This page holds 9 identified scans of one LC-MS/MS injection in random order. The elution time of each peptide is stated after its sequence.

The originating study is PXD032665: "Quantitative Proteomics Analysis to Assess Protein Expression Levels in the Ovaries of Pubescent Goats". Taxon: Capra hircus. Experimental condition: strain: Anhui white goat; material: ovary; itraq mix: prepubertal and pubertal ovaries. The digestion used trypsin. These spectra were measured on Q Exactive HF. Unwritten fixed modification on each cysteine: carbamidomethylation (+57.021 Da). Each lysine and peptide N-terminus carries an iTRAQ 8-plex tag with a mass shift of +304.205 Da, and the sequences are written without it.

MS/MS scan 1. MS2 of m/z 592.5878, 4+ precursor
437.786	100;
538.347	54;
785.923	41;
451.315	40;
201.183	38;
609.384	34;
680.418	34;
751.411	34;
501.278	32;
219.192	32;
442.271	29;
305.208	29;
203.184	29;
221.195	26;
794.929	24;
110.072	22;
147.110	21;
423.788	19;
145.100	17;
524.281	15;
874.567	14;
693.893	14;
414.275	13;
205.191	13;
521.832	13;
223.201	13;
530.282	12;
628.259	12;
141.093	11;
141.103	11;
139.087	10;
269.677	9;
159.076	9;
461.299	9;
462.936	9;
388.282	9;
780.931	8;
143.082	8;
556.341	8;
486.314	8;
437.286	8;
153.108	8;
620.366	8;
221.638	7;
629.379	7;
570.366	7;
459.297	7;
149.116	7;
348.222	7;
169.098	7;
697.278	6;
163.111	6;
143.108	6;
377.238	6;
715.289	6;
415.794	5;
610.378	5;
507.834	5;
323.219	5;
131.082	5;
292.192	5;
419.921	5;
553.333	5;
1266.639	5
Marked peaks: 110.072: imm(H); 131.082: AS-CO internal; 141.103: PA-CO internal; 143.082: AA internal; 159.076: AS internal; 169.098: PA internal; 221.638: b1 2+; 269.677: y2 2+; 292.192: b2 3+; 305.208: intact tag; 348.222: b4 3+; 377.238: b5 3+; 414.275: a1; 419.921: b6 3+; 437.786: b2 2+; 442.271: b1; 451.315: y1; 462.936: b7 3+; 486.314: b3 2+; 501.278: b8 3+; 521.832: b4 2+; 530.282: b9 3+; 538.347: y2; 556.341: b5-H2O 2+; 609.384: y3; 620.366: b6-H2O 2+; 629.379: b6 2+; 680.418: y4; 693.893: b7 2+; 751.411: b8 2+; 785.923: b9-H2O 2+; 794.929: b9 2+; 874.567: b2
Top hit: HKPASQEDSVAASK [almost certain]
tR = 20.1 min

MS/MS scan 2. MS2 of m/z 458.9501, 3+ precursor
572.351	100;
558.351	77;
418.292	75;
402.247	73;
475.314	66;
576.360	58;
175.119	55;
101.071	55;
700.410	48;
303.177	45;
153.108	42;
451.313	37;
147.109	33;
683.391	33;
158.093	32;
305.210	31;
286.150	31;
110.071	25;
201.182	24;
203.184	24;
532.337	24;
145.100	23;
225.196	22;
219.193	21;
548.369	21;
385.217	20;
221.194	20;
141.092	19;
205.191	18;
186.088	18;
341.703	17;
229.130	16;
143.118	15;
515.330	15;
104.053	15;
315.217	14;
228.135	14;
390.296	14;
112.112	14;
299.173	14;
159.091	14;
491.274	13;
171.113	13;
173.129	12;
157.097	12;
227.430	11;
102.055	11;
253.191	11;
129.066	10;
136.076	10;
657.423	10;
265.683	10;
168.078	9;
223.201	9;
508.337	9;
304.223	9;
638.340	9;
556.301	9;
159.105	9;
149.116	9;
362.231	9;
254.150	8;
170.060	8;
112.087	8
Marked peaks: 101.071: imm(Q); 112.087: imm(R-NH3); 129.066: GA internal; 143.118: GI-CO internal; 157.097: VG internal; 158.093: y1-NH3; 171.113: GI internal; 175.119: y1; 186.088: QG internal; 228.135: VQ internal; 229.130: y2-NH3; 286.150: y3-NH3; 299.173: QGI internal; 303.177: y3; 305.210: intact tag; 385.217: y4-NH3; 390.296: a1; 402.247: y4; 418.292: b1; 475.314: b2; 515.330: y5; 548.369: a3; 558.351: b3-H2O; 572.351: y6; 576.360: b3; 657.423: b4-H2O; 683.391: y7-NH3; 700.410: y7
Top hit: LGTVQGIVGAR [almost certain]
tR = 44.4 min

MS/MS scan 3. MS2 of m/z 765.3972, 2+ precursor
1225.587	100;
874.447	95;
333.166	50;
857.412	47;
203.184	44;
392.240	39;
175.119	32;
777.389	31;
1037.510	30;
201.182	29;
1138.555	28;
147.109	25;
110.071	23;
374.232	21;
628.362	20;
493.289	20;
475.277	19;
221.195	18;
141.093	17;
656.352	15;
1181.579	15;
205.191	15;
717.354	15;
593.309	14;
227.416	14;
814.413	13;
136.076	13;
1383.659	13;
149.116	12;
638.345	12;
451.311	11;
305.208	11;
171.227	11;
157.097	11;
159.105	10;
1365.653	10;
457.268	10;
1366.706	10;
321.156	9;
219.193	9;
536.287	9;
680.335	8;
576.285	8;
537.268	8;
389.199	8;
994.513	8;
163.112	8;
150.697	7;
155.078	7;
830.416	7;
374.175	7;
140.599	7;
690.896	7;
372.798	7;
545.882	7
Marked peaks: 136.076: imm(Y); 175.119: y1; 321.156: y2-NH3; 389.199: y7 2+; 392.240: b1; 475.277: b2-H2O; 493.289: b2; 536.287: y4; 537.268: PPSGPT internal; 576.285: y5-NH3; 593.309: y5; 628.362: a3; 638.345: b3-H2O; 656.352: b3; 680.335: y6; 777.389: y7; 857.412: y8-NH3; 874.447: y8; 994.513: b7; 1037.510: y9; 1138.555: y10
Top hit: STYPPSGPTYR [almost certain]
tR = 27.0 min

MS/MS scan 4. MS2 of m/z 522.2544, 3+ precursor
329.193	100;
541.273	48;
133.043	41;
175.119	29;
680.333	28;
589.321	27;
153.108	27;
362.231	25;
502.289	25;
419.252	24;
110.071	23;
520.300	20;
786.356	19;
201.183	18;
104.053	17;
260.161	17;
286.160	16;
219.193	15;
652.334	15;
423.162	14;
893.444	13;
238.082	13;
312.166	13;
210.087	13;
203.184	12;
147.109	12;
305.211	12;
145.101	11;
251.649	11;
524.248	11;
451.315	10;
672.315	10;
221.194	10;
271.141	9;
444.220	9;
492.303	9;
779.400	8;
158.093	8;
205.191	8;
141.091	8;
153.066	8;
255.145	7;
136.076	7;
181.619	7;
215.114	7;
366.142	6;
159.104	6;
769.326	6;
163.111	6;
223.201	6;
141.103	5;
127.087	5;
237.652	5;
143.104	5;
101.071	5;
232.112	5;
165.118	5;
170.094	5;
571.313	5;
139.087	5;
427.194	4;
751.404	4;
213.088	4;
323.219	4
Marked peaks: 104.053: imm(M); 133.043: imm(C(cam)); 158.093: y1-NH3; 175.119: y1; 213.088: PD internal; 255.145: y2-NH3; 271.141: y5 2+; 305.211: intact tag; 312.166: y3-NH3; 329.193: y3; 362.231: b1; 419.252: b2; 427.194: y4-NH3; 444.220: y4; 492.303: a3; 502.289: b3-H2O; 520.300: b3; 524.248: y5-NH3; 541.273: y5; 652.334: a4; 672.315: y6; 680.333: b4; 751.404: a5; 769.326: y7-NH3; 779.400: b5; 786.356: y7; 893.444: b6
Top hit: GGTCVNMPDGPR [almost certain]
tR = 28.9 min

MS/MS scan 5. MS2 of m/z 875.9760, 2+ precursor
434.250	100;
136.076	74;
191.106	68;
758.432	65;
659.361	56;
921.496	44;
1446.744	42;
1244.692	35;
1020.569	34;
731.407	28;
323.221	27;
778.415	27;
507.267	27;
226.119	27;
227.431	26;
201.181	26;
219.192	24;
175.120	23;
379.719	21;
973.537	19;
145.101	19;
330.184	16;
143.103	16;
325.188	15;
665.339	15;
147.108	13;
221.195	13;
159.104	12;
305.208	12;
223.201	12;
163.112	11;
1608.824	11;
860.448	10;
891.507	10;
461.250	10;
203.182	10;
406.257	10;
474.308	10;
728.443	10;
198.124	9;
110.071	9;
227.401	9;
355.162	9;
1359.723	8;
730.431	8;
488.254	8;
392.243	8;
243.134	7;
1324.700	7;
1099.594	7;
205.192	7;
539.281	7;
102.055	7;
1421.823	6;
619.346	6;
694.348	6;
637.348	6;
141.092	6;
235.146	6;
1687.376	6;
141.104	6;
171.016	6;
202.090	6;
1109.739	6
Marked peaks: 102.055: imm(E); 175.120: y1; 392.243: b1; 474.308: y4; 507.267: b2; 637.348: a4; 665.339: b4; 731.407: y7; 778.415: b5; 860.448: y8; 891.507: b6; 973.537: y9; 1020.569: b7; 1244.692: y12; 1359.723: y13
Top hit: SDSALLEGAELVSR [almost certain]
tR = 47.2 min

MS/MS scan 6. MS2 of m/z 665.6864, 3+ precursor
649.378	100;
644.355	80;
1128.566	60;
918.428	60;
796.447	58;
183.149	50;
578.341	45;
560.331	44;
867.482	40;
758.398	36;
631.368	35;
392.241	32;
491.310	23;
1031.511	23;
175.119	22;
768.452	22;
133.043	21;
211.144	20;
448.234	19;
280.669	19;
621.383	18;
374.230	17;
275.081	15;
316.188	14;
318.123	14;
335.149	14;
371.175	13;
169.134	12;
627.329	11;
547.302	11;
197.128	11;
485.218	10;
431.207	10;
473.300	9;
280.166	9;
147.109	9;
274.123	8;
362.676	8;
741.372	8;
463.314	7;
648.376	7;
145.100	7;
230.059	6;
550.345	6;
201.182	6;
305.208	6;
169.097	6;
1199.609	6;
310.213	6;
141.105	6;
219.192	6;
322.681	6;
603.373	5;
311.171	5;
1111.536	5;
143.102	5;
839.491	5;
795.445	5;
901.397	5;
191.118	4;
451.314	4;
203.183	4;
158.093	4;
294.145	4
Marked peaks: 133.043: imm(C(cam)); 158.093: y1-NH3; 169.097: AP internal; 169.134: PV-CO internal; 175.119: y1; 183.149: PL-CO internal; 197.128: PV internal; 211.144: PL internal; 274.123: LC internal; 275.081: CN internal; 310.213: PVL internal; 311.171: NPV internal; 318.123: y2-NH3; 322.681: y5 2+; 335.149: y2; 371.175: PLC internal; 392.241: b1; 431.207: y3-NH3; 448.234: y3; 463.314: a2; 473.300: b2-H2O; 485.218: PLCN internal; 491.310: b2; 547.302: y4; 550.345: a3; 560.331: b3-H2O; 578.341: b3; 621.383: a4; 627.329: y5-NH3; 631.368: b4-H2O; 644.355: y5; 649.378: b4; 741.372: y6-NH3; 758.398: y6; 768.452: a5; 796.447: b5; 839.491: a6; 867.482: b6; 901.397: y7-NH3; 918.428: y7; 1031.511: y8; 1111.536: y9-NH3; 1128.566: y9; 1199.609: y10
Top hit: SVSAFAPLCNPVLCR [almost certain]
tR = 50.6 min

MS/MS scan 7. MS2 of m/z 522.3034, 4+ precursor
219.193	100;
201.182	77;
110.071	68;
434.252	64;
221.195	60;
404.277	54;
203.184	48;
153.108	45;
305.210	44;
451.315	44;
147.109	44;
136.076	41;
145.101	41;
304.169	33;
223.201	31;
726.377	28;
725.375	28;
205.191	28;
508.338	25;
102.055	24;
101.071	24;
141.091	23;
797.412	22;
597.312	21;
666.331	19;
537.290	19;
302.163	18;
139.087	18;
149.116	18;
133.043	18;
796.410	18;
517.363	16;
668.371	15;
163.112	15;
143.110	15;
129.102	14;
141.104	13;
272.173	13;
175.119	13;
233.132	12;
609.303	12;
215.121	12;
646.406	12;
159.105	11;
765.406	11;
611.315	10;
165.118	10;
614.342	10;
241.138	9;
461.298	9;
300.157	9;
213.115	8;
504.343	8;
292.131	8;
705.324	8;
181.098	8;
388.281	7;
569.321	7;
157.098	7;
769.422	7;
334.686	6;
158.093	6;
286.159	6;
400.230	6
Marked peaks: 101.071: imm(Q); 102.055: imm(E); 110.071: imm(H); 158.093: y1-NH3; 175.119: y1; 272.173: y2; 400.230: y3; 404.277: b1; 517.363: b2; 537.290: y4; 646.406: b3; 666.331: y5; 765.406: y6
Top hit: VLEENKVEHQPR [almost certain]
tR = 27.5 min

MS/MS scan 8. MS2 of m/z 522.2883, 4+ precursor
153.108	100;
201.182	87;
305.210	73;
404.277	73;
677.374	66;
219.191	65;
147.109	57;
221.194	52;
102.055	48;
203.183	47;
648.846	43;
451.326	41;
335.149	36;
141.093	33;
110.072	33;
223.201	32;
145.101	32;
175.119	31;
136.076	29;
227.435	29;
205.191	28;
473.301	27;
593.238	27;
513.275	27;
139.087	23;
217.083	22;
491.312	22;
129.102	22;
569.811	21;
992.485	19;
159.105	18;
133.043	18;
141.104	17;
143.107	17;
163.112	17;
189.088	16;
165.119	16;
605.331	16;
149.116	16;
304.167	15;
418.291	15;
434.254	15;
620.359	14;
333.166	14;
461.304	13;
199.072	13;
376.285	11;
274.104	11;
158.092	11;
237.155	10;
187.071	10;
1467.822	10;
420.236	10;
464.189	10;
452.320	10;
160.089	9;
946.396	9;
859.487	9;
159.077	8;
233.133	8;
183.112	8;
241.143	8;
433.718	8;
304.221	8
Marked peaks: 102.055: imm(E); 133.043: imm(C(cam)); 158.092: y1-NH3; 175.119: y1; 274.104: SEG internal; 305.210: intact tag; 335.149: y2; 376.285: a1; 404.277: b1; 464.189: y3; 473.301: b2-H2O; 491.312: b2; 513.275: y5 2+; 569.811: y6 2+; 593.238: y4; 605.331: y7 2+; 620.359: b3; 648.846: y8 2+; 677.374: b4; 859.487: b6-H2O
Top hit: VSEGLSALKEECR [almost certain]
tR = 39.7 min

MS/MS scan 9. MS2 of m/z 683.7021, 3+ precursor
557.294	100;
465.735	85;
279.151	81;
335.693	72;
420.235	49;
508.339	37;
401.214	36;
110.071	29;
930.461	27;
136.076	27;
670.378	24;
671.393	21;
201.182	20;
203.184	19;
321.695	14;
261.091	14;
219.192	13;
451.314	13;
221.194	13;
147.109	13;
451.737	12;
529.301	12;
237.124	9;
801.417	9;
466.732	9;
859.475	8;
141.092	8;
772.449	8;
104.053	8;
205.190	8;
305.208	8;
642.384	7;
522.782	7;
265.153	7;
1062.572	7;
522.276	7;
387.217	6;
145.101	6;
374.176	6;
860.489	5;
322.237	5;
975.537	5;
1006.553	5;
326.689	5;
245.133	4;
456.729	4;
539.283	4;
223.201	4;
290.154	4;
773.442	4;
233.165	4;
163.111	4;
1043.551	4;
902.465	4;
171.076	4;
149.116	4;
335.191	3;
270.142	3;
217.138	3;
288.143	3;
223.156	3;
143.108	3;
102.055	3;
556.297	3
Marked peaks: 102.055: imm(E); 104.053: imm(M); 110.071: imm(H); 136.076: imm(Y); 261.091: ME internal; 270.142: b2-H2O 2+; 279.151: b2 2+; 305.208: intact tag; 326.689: b3-H2O 2+; 335.693: b3 2+; 401.214: b4 2+; 420.235: b1; 451.314: y1; 456.729: b5-H2O 2+; 465.735: b5 2+; 508.339: y2; 522.276: b6 2+; 522.782: b6 2+ M+1; 529.301: a2; 539.283: b2-H2O; 557.294: b2; 642.384: a3; 670.378: b3; 671.393: y3; 772.449: y4; 801.417: b4; 859.475: y5; 902.465: a5; 930.461: b5; 1006.553: y6; 1043.551: b6
Top hit: DHIMEIFSTYGK [almost certain]
tR = 47.6 min